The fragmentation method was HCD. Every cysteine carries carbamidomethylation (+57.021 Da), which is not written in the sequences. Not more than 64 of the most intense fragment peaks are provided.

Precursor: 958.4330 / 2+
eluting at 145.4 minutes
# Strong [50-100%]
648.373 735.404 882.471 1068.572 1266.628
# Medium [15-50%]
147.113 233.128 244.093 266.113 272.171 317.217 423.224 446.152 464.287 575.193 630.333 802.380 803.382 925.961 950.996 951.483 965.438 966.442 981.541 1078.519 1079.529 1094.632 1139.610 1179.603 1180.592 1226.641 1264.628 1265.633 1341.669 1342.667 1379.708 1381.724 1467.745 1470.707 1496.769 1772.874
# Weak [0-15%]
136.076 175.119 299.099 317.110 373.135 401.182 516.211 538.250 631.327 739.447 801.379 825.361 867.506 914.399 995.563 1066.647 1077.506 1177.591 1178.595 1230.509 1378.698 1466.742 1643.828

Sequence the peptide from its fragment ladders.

With m/z 958.4330 and charge 2+, the precursor has a neutral mass of 1914.851 Da.

y series read C-terminus first; origin at water plus a proton (19.018):
y1 147.113: +128.095 = K
y3 317.217: +170.104 = possibly A + V, or G + L/I (order not shown)
y4 464.287: +147.070 = F
y6 648.373: +184.086 = possibly P + S (order not shown)
y7 735.404: +87.031 = S
y8 882.471: +147.067 = F
y9 981.541: +99.070 = V
y10 1068.572: +87.031 = S
y11 1139.610: +71.038 = A
y12 1226.641: +87.031 = S
y13 1341.669: +115.028 = D
y14 1470.707: +129.038 = E
Step from the last y ion to MH+: 445.15 = a stretch of undetermined residues

The b ladder begins at 1.007 (a proton) and is read from the N-terminus:
b? 317.110: +316.103 = a stretch of undetermined residues
b? 446.152: +129.042 = E
b? 575.193: +129.041 = E

Combined: <316.103>EEDSASVFS<184.086>F<170.104>K. These steps give only the mass of each gap.

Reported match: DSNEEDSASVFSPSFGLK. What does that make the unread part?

Gap 316.103 -> DSN (316.102)
Gap 184.086 -> PS (184.085)
Gap 170.104 -> GL (170.106)
Whole peptide: calculated 1914.848 Da, measured 1914.851.

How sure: 99%
Peak assignments: 147.113 is y1; 244.093 is internal-NE; 299.099 is b3-18; 317.110 is b3; 317.217 is y3; 373.135 is internal-NEE; 446.152 is b4; 464.287 is y4; 575.193 is b5; 648.373 is y6; 735.404 is y7; 882.471 is y8; 981.541 is y9; 1068.572 is y10; 1139.610 is y11; 1226.641 is y12; 1341.669 is y13; 1342.667 is y13 iso1; 1470.707 is y14